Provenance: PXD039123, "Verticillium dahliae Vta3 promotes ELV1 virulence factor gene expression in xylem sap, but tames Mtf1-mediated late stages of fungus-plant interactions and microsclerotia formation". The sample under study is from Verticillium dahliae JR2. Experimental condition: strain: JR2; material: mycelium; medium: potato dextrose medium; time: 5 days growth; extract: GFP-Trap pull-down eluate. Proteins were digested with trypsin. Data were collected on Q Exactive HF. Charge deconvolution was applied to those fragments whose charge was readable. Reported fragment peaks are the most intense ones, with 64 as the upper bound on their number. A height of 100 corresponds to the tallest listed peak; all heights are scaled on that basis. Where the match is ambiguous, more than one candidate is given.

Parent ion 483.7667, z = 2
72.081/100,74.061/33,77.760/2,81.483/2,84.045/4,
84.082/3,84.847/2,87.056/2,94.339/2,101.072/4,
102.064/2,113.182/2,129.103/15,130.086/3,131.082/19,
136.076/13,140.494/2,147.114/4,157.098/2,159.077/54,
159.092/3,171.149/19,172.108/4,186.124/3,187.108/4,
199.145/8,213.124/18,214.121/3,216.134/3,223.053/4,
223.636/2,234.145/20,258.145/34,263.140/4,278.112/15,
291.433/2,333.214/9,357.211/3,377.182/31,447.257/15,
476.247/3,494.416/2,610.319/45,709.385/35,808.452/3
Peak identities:
mz,ion
72.081,immonium V
74.061,a1
84.082,immonium K-NH3
87.056,immonium N
129.103,y1-H2O
130.086,y1-NH3
131.082,a2
136.076,immonium Y
147.114,y1
157.098,internal GV
159.077,b2
171.149,internal VV-CO
187.108,internal VS
199.145,internal VV
216.134,y2-H2O
234.145,y2
258.145,b3
263.140,internal VY
278.112,internal YN
333.214,y3
357.211,b4
377.182,internal VYN
447.257,y4
476.247,internal VVYN
610.319,y5
709.385,y6
808.452,y7
Possible sequences:
#1 TGVVYNVSK: 99%
Modified residues: none
Chemical formula: C43H71N11O14
Matched intensity: 89%
Bonds covered: 7 of 8
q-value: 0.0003
Source protein: 60S ribosomal protein L21-A (BJF96_g8705, A0A2J8DQX4)
Position in protein: 61-69
Protein's organism: Verticillium dahliae